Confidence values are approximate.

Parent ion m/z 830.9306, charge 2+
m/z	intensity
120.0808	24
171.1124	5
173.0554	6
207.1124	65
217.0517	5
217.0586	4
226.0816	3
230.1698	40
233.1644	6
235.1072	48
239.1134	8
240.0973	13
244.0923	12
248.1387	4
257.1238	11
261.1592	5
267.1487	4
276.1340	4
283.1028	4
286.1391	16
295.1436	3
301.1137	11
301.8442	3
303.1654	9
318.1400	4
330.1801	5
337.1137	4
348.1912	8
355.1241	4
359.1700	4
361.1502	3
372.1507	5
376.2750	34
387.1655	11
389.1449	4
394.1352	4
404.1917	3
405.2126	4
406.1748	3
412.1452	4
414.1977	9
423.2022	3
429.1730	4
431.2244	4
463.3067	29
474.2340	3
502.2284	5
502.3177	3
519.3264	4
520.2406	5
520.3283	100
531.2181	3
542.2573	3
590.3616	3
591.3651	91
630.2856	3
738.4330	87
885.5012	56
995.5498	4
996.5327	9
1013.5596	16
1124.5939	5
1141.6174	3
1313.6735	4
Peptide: SFLGDQQFFAGSK(tmt)
Match probability: 99%
Lower-ranked matches: nothing close
PTMs: a TMT 6/10/11-plex tag on K13 | Calculated monoisotopic mass: 1659.8460 Da | Explained intensity: 87% | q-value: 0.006 | Order not fixed by the main ion series: S1-F2
Matched peaks: [(120.0808, "Imm-F"), (171.1124, "internal LG"), (173.0554, "internal GD"), (207.1124, "a_2"), (230.1698, "intact tag"), (233.1644, "internal FL-CO"), (235.1072, "b_2"), (244.0923, "internal DQ"), (248.1387, "internal QF-CO"), (257.1238, "internal QQ"), (261.1592, "internal FL"), (267.1487, "internal FF-CO"), (276.1340, "internal QF"), (286.1391, "internal LGD"), (295.1436, "internal FF"), (301.1137, "internal GDQ"), (330.1801, "b_3-H2O"), (348.1912, "b_3"), (372.1507, "internal DQQ"), (376.2750, "y_1"), (404.1917, "internal QQF"), (405.2126, "b_4"), (414.1977, "internal LGDQ"), (423.2022, "internal QFF"), (429.1730, "internal GDQQ"), (463.3067, "y_2"), (502.2284, "b_5-H2O"), (502.3177, "y_3-H2O"), (520.2406, "b_5"), (520.3283, "y_3"), (591.3651, "y_4"), (630.2856, "b_6-H2O"), (738.4330, "y_5"), (885.5012, "y_6"), (995.5498, "y_7-H2O"), (996.5327, "y_7-NH3"), (1013.5596, "y_7"), (1124.5939, "y_8-NH3"), (1141.6174, "y_8"), (1313.6735, "y_10")]

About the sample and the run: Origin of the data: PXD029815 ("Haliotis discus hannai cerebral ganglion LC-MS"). Source species: Haliotis discus hannai. Sample conditions: run type: fraction series; material: cerebral ganglion; time of day: 00:00 (group D) and 12:00 (group L) mixed in TMT set. The sample was digested using trypsin. Fragmentation was carried out by HCD, with LTQ FT as the instrument.